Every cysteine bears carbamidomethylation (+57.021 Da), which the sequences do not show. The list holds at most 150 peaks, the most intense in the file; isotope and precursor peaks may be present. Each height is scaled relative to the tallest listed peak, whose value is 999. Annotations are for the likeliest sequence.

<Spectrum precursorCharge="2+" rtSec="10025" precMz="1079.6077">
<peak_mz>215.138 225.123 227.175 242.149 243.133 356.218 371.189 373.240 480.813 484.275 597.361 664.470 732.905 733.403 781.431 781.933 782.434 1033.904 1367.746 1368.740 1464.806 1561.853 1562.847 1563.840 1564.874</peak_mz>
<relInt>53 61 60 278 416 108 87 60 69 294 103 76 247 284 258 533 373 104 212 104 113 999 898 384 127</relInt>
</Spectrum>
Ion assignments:
1367.746: y13
1464.806: y14 +P
732.905: y14^2+
1561.853: y15 +P
781.431: y15^2+
243.133: b2 +LE
356.218: b3 +L
484.275: b4 +Q
597.361: b5 +L
225.123: b2-H2O
215.138: a2
242.149: internal LQ
371.189: internal ELQ
733.403: y14^2+ M+1
1368.740: y13 M+1
1562.847: y15 M+1
1563.840: y15 M+2
Sequence: LELQLPPPGEDVVGQVQVIK, probability 90%
Modifications: none
Calculated mass: 2157.2045 Da
Share of listed intensity explained: 78%
Bonds covered: 6 of 19
Species: Pseudomonas aeruginosa
Measured neutral mass: 2157.201 Da

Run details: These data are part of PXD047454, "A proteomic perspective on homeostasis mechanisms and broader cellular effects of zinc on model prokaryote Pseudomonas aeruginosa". This sample is of Pseudomonas aeruginosa PAO1 origin. Digest: trypsin. The mass spectrometer was Q Exactive.